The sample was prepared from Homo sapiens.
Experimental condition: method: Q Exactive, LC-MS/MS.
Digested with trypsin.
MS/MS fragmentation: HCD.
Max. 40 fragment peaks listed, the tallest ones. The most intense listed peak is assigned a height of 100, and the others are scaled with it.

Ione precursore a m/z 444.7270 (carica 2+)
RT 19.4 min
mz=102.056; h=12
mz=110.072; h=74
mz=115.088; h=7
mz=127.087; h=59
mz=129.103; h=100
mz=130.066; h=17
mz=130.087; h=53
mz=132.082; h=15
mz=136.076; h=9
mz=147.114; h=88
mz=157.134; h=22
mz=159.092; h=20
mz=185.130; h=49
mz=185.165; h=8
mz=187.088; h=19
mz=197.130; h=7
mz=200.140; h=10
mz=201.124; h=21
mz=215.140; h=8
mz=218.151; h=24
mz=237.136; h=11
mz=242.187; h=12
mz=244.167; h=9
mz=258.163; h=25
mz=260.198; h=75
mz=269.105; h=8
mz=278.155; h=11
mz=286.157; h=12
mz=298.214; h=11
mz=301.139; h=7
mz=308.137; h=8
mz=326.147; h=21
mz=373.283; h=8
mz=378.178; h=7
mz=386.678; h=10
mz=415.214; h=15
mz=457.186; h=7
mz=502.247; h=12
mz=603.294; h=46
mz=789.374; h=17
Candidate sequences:
  VWTSHMK: 99%
Modifications: none; Molecular formula: C40H61N11O10S; Precursor mass error: +8.0 ppm; Explained intensity: 54%; Protein match: 6-phosphofructo-2-kinase/fructose-2,6-bisphosphatase 1 (PFKFB1, P16118); Protein positions: 301-307; Taxon: Homo sapiens; Stretches of unproven order: none
Labelled peaks:
mz=102.056; h=12; id=?
mz=110.072; h=74; id=imm(H)
mz=115.088; h=7; id=?
mz=127.087; h=59; id=?
mz=129.103; h=100; id=y1-H2O
mz=130.066; h=17; id=?
mz=130.087; h=53; id=y1-NH3
mz=132.082; h=15; id=?
mz=136.076; h=9; id=?
mz=147.114; h=88; id=y1
mz=157.134; h=22; id=?
mz=159.092; h=20; id=imm(W)
mz=185.130; h=49; id=?
mz=185.165; h=8; id=?
mz=187.088; h=19; id=?
mz=197.130; h=7; id=?
mz=200.140; h=10; id=?
mz=201.124; h=21; id=?
mz=215.140; h=8; id=?
mz=218.151; h=24; id=?
mz=237.136; h=11; id=?
mz=242.187; h=12; id=?
mz=244.167; h=9; id=?
mz=258.163; h=25; id=a2
mz=260.198; h=75; id=?
mz=269.105; h=8; id=?
mz=278.155; h=11; id=y2
mz=286.157; h=12; id=b2
mz=298.214; h=11; id=?
mz=301.139; h=7; id=?
mz=308.137; h=8; id=internal TSH-H2O
mz=326.147; h=21; id=internal TSH
mz=373.283; h=8; id=?
mz=378.178; h=7; id=?
mz=386.678; h=10; id=y6-NH3++
mz=415.214; h=15; id=y3
mz=457.186; h=7; id=internal TSHM
mz=502.247; h=12; id=y4
mz=603.294; h=46; id=y5
mz=789.374; h=17; id=y6